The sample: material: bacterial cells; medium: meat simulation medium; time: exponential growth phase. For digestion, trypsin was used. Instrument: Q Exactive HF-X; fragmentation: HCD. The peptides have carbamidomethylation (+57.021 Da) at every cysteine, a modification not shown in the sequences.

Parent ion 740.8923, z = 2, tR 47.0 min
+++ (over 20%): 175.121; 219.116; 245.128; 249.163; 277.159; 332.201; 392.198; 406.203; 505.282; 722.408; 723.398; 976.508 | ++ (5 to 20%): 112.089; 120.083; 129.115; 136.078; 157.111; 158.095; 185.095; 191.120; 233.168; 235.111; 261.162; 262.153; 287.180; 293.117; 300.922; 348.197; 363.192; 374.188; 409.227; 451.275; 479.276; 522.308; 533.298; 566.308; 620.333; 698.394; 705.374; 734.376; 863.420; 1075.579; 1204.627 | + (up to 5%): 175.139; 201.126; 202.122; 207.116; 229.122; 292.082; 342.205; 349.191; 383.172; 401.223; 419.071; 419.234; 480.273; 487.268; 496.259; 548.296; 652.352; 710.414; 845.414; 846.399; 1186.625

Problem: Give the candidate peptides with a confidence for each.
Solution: LYEVLENSGLSEK
Conf.: confident

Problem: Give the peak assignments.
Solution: Imm-Y at 136.078 | a2 at 249.163 | b2 at 277.159 | internal-EVL at 342.205 | y3 at 363.192 | b3 at 406.203 | y5 at 533.298 | y6 at 620.333 | y7 at 734.376 | y8-H2O at 845.414 | y8-NH3 at 846.399 | y8 at 863.420 | y9 at 976.508 | y10 at 1075.579 | y11 at 1204.627

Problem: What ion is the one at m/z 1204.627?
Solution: The identity of the m/z 1204.627 peak is y11: the last 11 residues (EVLENSGLSEK), charge 1+.

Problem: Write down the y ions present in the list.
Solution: y3, y5, y6, y7, y8, y9, y10 and y11.